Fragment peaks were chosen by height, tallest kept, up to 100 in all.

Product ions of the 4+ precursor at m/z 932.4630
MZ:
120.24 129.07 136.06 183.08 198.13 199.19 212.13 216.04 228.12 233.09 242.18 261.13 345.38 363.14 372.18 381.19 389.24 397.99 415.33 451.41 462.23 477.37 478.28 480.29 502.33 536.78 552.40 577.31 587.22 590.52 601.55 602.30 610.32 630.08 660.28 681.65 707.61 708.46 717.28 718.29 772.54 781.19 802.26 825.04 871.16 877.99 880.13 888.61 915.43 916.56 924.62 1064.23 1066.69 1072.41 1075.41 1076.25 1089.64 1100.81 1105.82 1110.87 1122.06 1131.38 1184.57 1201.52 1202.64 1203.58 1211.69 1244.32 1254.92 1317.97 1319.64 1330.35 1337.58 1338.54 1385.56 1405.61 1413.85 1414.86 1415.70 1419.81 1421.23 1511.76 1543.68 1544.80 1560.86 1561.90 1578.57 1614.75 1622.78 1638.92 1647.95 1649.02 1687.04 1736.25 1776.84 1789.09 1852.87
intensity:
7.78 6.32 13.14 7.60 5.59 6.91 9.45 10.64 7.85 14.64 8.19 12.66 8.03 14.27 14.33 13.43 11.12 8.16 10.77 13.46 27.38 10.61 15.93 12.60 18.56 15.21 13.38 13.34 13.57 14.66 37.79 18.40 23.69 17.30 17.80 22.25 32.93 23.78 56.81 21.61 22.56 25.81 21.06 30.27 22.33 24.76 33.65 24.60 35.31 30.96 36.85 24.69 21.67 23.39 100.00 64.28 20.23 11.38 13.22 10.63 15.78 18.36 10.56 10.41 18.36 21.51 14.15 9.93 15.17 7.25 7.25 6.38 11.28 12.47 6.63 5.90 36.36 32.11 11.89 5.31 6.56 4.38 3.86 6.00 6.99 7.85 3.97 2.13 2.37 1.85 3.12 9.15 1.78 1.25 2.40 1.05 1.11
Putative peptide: QPATVGM[Oxidation]AEGNFSGSQPYLQSFPNLAAGSLLVGHHK (confidence 90%)
Modified residues: oxidation on M7
Chemical formula: C165H252N46O51S
Calculated monoisotopic mass: 3725.8260 Da
Bond coverage: 14 of 35
Protein's organism: Homo sapiens
Explained peaks: y4 = 478.28; y5 = 577.31; y11 = 1089.64; y14 = 1413.85; y14(2+) = 707.61; y15 = 1560.86; y15(2+) = 781.19; y16 = 1647.95; y17(2+) = 888.61; y20(2+) = 1075.41; y20(3+) = 717.28; y24(2+) = 1254.92; y26(2+) = 1385.56; y32(3+) = 1110.87; b8 = 772.54; b9(2+) = 451.41; b11 = 1072.41; y1-H2O = 129.07; b4-NH3 = 381.19; b5-NH3 = 480.29; b12-H2O = 1201.52; b16-NH3 = 1561.90; a2 = 198.13; y12 or b12-NH3 = 1202.64; imm(F) = 120.24; imm(Y) = 136.06; y14+i = 1414.86

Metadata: Species: Homo sapiens. Recorded for this sample: strain: HEK293T; material: cells; extract: GFP-Trap immunoprecipitate, on-bead tryptic digest. Proteolysis was carried out with trypsin. Acquisition details: instrument Orbitrap Fusion, fragmentation HCD. MS2 resolution: low (0.5 m/z tolerance).